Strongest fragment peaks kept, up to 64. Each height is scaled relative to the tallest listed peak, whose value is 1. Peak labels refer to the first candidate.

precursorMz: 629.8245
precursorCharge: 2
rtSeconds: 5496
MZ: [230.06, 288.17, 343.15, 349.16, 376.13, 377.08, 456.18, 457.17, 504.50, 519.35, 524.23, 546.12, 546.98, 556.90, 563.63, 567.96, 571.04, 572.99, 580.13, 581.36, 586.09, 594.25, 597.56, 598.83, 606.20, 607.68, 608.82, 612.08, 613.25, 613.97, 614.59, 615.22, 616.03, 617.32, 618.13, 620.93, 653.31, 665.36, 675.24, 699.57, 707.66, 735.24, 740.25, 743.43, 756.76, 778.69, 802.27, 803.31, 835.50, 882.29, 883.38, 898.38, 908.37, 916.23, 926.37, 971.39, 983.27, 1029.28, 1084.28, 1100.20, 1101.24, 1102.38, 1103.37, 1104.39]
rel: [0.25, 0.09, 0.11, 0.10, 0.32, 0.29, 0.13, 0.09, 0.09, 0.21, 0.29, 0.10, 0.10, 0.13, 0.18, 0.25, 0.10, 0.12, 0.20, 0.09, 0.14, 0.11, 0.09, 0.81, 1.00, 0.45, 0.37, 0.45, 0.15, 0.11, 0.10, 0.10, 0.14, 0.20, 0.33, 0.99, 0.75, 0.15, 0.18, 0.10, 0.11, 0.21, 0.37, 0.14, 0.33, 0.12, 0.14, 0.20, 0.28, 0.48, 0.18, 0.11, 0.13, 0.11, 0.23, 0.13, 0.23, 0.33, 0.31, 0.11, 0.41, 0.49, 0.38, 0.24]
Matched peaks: a1 349.16 | b1 377.08 | b2 524.23 | y5 606.20 | precursor-H2O(2+) 620.93 | b3 653.31 | y6 735.24 | b4 740.25 | y7 882.29 | y7 iso1 883.38 | a5 898.38 | b5-H2O 908.37 | b5 926.37 | b6 983.27 | b7 1084.28
Top candidate: (tmt)-FFESWGTR
Confidence: 0.99
Elemental formula: C57[13C]4H84N13[15N]O15
Theoretical neutral mass: 1257.6345 Da
Error: -0.1 ppm
Backbone bonds with an ion: 7 of 7
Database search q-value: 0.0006
Source protein: NPC1-like intracellular cholesterol transporter 1 (Npc1l1, Q6T3U4)
Location: 340-347
Species: Mus musculus
Observed mass: 1257.634 Da
Residues whose order the peaks leave open: none

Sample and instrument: Sample source (organism): Mus musculus. Sample conditions: material: jejunal tissue. The proteins were cleaved with trypsin. The instrument was Orbitrap Fusion Lumos, and the fragmentation method was CID. MS2 resolution: low (0.5 m/z tolerance).